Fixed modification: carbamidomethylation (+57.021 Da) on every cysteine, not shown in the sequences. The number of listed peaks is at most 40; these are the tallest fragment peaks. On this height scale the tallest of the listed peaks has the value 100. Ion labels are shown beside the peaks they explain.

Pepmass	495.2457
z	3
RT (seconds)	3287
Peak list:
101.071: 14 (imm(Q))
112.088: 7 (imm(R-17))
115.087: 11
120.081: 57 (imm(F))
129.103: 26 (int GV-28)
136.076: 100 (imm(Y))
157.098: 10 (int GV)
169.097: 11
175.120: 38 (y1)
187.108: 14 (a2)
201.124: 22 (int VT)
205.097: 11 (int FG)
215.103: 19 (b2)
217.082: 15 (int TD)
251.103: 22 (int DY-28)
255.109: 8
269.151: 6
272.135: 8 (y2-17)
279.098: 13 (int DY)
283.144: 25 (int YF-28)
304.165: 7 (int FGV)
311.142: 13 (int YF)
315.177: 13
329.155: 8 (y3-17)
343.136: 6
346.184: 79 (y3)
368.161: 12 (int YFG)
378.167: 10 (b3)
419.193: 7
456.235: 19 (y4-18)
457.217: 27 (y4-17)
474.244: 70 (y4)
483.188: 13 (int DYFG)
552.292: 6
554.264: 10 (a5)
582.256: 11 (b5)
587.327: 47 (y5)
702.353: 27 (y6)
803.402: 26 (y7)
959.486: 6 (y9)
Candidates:
1) VDYFGVTDLQGNR [99%]
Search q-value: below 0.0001 | Protein: Methyl-accepting chemotaxis protein (HMPREF9195_02195, A0AA87NPN1) | Neutral mass: 1482.715 Da

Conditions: Sample conditions: material: cell pellet. Cleavage enzyme: trypsin. Acquisition was done on Q Exactive.